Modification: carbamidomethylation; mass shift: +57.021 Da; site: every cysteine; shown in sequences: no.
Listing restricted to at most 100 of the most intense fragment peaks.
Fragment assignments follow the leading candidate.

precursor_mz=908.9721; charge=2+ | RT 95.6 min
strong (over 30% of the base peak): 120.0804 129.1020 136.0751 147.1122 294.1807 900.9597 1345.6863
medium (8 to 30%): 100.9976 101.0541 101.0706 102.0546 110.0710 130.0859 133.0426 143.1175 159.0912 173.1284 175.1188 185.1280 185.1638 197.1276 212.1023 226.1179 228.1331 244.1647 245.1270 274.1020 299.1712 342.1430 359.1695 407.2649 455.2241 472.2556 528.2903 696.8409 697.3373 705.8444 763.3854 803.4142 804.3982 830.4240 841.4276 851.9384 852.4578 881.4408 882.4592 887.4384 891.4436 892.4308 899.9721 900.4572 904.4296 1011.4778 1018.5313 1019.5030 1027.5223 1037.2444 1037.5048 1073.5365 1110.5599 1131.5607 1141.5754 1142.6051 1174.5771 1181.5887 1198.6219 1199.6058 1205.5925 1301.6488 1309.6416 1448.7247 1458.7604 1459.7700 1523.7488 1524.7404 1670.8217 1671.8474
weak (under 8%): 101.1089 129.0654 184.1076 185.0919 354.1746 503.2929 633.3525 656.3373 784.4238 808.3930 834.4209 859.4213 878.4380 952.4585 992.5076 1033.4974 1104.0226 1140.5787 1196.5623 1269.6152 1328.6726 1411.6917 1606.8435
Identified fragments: 147.1122: y(1)+, 294.1807: y(2)+, 407.2649: y(3)+, 784.4238: y(6)+, 1198.6219: y(10)+, 1345.6863: y(11)+, 1458.7604: y(12)+, 803.4142: y(13)++, 851.9384: y(14)++, 212.1023: b(2)+, 359.1695: b(3)+, 472.2556: b(4)+, 763.3854: b(7)+, 1309.6416: b(11)+, 705.8444: b(12)++, 1523.7488: b(13)+, 1670.8217: b(14)+, 129.1020: y(1)-H2O+, 130.0859: y(1)-NH3+, 1181.5887: y(10)-NH3+, 1328.6726: y(11)-NH3+, 342.1430: b(3)-NH3+, 455.2241: b(4)-NH3+, 859.4213: b(8)-H2O+, 696.8409: b(12)-H2O++, 697.3373: b(12)-NH3++, 184.1076: a(2)+, 899.9721: prec-H2O++, 900.4572: prec-NH3++, 102.0546: immonium E, 120.0804: immonium F, 900.9597: prec-NH3++ M+1, 1459.7700: y(12)+ M+1, 1524.7404: b(13)+ M+1
Possible identities:
- NPFLFGSNRFETLFK (0.99)
Elemental formula: C87H125N21O22; Monoisotopic mass: 1815.9308 Da; Explained intensity: 48%; Backbone bonds with an ion: 11 of 14; Precursor neutral mass: 1815.930 Da; Residues whose order the peaks leave open: G6-S7, N8-R9, F10-E11

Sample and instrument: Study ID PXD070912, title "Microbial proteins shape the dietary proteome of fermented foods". Recorded for this sample: material: tempeh; extract: SDS lysate, S-Trap tryptic peptides. Proteins were digested with trypsin. Note that the data were acquired on Orbitrap Exploris 480 with HCD fragmentation.